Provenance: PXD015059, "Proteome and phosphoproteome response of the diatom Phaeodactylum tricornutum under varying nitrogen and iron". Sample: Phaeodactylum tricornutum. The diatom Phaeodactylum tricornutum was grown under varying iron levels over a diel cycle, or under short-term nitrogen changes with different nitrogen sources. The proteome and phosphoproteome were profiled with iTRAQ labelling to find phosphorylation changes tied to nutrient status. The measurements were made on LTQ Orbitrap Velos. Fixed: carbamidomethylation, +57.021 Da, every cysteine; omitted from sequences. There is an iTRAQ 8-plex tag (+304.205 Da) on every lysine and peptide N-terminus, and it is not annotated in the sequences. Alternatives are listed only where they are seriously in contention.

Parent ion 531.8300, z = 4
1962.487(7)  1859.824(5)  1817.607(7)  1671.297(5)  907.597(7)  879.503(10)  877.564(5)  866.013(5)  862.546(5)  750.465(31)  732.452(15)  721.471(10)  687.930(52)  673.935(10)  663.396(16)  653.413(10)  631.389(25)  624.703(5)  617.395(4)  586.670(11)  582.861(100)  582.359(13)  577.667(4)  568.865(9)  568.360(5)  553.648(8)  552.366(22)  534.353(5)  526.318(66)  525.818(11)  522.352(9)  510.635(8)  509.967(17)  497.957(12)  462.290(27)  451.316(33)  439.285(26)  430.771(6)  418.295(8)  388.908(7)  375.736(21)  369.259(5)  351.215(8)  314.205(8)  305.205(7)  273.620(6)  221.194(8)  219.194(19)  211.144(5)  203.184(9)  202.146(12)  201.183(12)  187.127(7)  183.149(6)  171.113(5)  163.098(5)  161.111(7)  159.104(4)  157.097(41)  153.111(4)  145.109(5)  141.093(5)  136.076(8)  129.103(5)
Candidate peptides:
* KADQLPLPTTK | 0.99
Chemical formula: C75[13C]21H166N23[15N]3O26
Theoretical neutral mass: 2123.3082 Da
Precursor error: -8.1 ppm
Share of listed intensity explained: 49%
Cleavages seen: 9 of 10
Neutral mass: 2123.291 Da
Residues the ladder does not order: A2-D3
Interpreted peaks:
183.149: internal LP-CO
211.144: internal LP
369.259: b1 2+
375.736: y4 2+
451.316: y1
462.290: b3 2+
526.318: b4 2+
534.353: y2-H2O
552.366: y2
582.861: b5 2+
631.389: b6 2+
653.413: y3
687.930: b7 2+
732.452: y4-H2O
750.465: y4